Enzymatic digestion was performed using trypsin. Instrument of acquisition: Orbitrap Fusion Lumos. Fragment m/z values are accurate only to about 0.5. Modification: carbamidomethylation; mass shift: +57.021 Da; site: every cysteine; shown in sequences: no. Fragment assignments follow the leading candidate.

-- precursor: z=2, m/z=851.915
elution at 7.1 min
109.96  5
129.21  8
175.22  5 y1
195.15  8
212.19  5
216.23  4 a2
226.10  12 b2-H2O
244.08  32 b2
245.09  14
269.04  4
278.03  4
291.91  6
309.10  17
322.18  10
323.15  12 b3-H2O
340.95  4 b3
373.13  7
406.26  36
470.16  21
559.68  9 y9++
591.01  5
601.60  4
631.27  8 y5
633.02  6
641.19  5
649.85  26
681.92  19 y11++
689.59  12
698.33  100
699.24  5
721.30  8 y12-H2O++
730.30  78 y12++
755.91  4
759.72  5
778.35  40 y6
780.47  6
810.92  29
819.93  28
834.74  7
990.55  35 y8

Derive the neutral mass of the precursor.
Taking the proton mass 1.00728 off the m/z and then multiplying by 2 gives 1701.815 Da.

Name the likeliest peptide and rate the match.
#1 ENPPM[+15.9949]KPDFSQLQR	secure

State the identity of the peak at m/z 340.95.
It is b3 at m/z 340.95: the first 3 residues (ENP), charge 1+.

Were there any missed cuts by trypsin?
None present.

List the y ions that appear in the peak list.
y1, y5, y6, y8, y9, y11 and y12.